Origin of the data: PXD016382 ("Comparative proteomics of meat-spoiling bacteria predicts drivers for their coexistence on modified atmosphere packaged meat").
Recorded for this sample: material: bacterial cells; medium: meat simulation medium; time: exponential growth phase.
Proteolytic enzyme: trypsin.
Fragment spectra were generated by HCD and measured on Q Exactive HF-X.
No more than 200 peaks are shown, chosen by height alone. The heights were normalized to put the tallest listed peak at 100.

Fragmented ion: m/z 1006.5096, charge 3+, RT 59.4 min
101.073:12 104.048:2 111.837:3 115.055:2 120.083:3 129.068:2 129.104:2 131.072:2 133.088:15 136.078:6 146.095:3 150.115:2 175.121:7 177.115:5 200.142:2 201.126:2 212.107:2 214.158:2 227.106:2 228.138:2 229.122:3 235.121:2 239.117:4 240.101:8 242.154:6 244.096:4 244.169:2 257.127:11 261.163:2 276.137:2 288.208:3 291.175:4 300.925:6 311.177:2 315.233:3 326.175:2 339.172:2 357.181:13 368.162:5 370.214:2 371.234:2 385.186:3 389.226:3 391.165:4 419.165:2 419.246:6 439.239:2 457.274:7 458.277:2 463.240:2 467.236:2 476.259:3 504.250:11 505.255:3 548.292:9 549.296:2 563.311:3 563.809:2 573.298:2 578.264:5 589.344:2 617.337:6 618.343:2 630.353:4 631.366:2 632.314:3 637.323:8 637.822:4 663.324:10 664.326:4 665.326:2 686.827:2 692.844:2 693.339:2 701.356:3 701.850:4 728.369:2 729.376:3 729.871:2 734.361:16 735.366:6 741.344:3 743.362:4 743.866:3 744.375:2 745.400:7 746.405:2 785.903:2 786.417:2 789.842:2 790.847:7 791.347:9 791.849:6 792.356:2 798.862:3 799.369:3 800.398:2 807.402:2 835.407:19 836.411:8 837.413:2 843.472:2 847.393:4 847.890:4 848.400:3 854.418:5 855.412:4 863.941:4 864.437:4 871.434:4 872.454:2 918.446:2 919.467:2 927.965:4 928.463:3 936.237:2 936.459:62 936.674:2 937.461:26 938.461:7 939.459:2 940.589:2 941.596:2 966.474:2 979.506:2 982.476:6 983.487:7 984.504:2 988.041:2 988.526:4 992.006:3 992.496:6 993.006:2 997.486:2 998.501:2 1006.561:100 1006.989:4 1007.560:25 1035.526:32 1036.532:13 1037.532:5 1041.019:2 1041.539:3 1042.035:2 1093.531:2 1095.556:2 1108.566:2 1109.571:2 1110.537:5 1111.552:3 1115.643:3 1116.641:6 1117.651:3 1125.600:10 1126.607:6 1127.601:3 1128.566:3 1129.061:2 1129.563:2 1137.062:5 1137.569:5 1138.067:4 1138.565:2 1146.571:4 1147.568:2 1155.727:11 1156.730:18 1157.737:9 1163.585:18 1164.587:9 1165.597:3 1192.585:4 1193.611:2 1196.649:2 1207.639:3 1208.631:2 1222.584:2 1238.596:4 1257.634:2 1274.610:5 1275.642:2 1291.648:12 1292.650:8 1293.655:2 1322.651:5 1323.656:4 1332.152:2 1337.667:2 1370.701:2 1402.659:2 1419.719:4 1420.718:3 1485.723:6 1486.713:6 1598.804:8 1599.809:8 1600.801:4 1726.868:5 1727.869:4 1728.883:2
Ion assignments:
936.459  y(8)
1035.526  y(9)
937.461  y(8) isotope
835.407  y(7)
1163.585  y(10)
734.361  y(6)
357.181  b(3)
1036.532  y(9) isotope
1291.648  y(11)
101.073  imm(Q)
257.127  QQ internal
504.250  b(4)
663.324  y(5)
548.292  y(4)
1164.587  y(10) isotope
1598.804  b(13)
836.411  y(7) isotope
1599.809  b(13) isotope
637.323  y(11)-H2O++
1292.650  y(11) isotope
745.400  b(6)
938.461  y(8) 2nd isotope
175.121  y(1)
983.487  b(16)-NH3++
136.078  imm(Y)
1485.723  b(12)
617.337  b(5)
419.246  y(3)
735.366  y(6) isotope
242.154  LQ internal
1274.610  y(11)-NH3
1137.569  y(19)++ isotope
1322.651  b(11)
578.264  PHEVD internal
1726.868  b(14)
1137.062  y(19)++
1037.532  y(9) 2nd isotope
701.850  y(12)-NH3++
391.165  DQF internal
1727.869  b(14) isotope
743.362  b(12)++
927.965  b(15)++
637.822  y(11)-H2O++ isotope
1419.719  y(12)
1146.571  y(10)-NH3
1600.801  b(13) 2nd isotope
664.326  y(5) isotope
1138.067  y(19)++ 2nd isotope
863.941  b(14)++
864.437  b(14)++ isotope
1323.656  b(11) isotope
244.096  DQ internal
1192.585  y(20)-NH3++
701.356  y(12)-H2O++
385.186  QQQ internal
928.463  b(15)++ isotope
992.006  b(16)++
389.226  QFL internal
1165.597  y(10) 2nd isotope
476.259  a(4)
1041.539  b(17)++
1207.639  b(10)
288.208  y(2)
120.083  imm(F)
229.122  b(2)
1420.718  y(12) isotope
505.255  b(4) isotope
743.866  b(12)++ isotope
549.296  y(4) isotope
837.413  y(7) 2nd isotope
1108.566  b(9)
573.298  y(10)-H2O++
1042.035  b(17)++ isotope
339.172  b(3)-H2O
618.343  b(5) isotope
1293.655  y(11) 2nd isotope
1257.634  y(21)++
228.138  QV internal
1147.568  y(10)-NH3 isotope
200.142  QV-CO internal
235.121  PH internal
201.126  a(2)
1109.571  b(9) isotope
370.214  LQQ internal
214.158  LQ-CO internal
1728.883  b(14) 2nd isotope
665.326  y(5) 2nd isotope
939.459  y(8) 3rd isotope
746.405  b(6) isotope
463.240  PHEV internal
979.506  b(8)
261.163  FL internal
276.137  QF internal
918.446  y(8)-H2O
728.369  b(6)-NH3
1138.565  y(19)++ 3rd isotope
589.344  a(5)
Hits: {"IDQFLQPHEVDYLQQQVTTADEMLR": 0.99}
Modifications: none | Chemical formula: C132H205N35O44S | Monoisotopic mass: 3016.4600 Da | Intensity explained: 55% | Bonds covered: 22 of 24 | From protein: Glucose-6-phosphate isomerase (pgi, A0A2R8A240)